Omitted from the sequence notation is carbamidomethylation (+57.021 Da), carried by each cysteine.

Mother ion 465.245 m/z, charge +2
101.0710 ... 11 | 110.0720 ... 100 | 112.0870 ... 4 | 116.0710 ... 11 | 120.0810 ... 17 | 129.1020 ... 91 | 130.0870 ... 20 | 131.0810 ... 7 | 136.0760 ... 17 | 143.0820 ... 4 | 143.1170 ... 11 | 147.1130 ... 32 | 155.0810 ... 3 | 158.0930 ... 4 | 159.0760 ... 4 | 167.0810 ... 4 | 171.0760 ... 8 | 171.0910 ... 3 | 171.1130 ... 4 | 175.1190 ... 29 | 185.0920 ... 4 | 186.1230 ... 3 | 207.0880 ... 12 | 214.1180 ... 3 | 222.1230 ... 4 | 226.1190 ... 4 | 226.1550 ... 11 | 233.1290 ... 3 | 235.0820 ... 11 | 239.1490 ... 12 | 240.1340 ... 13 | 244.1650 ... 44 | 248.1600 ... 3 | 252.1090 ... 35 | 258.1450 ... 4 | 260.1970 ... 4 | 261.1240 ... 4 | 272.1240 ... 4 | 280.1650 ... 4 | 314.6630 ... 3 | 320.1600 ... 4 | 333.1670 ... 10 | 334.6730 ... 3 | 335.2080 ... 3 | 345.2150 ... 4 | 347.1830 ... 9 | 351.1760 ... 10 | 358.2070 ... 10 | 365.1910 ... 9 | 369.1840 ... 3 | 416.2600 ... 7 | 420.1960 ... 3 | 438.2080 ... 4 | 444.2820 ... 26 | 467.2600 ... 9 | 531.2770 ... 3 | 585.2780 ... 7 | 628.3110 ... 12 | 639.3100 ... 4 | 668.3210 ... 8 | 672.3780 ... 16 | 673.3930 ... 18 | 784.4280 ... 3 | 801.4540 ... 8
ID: HNVSFTPK
Confidence: 99%
Modified residues: none
Formula: C42H64N12O12
Explained intensity: 54%
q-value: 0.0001
Organism: Neurospora crassa
Precursor neutral mass: 928.475 Da
Matched peaks:
ion	m/z
y_1	147.1130
y_2	244.1650
y_3	345.2150
b_2	252.1090
b_3	351.1760
b_4	438.2080
b_5	585.2780
y_1-H2O	129.1020
y_1-NH3	130.0870
y_2-H2O	226.1550
b_2-NH3	235.0820
b_3-H2O	333.1670
b_4-H2O	420.1960
b_6-H2O	668.3210
NV-CO internal	186.1230
NV internal	214.1180
immonium H	110.0720
immonium F	120.0810

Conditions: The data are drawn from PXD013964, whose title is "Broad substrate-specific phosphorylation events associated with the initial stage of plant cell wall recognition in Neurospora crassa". Organism(s): Neurospora crassa. Recorded for this sample: strain: FGSC 2489; genotype: wild type; medium: Vogel's salts, pre-grown on 2% sucrose; treatment: glucomannodextrins; dose: 2 mM; time: 2 minute. The peptides come from proteins digested with trypsin. Note that the instrument was Q Exactive.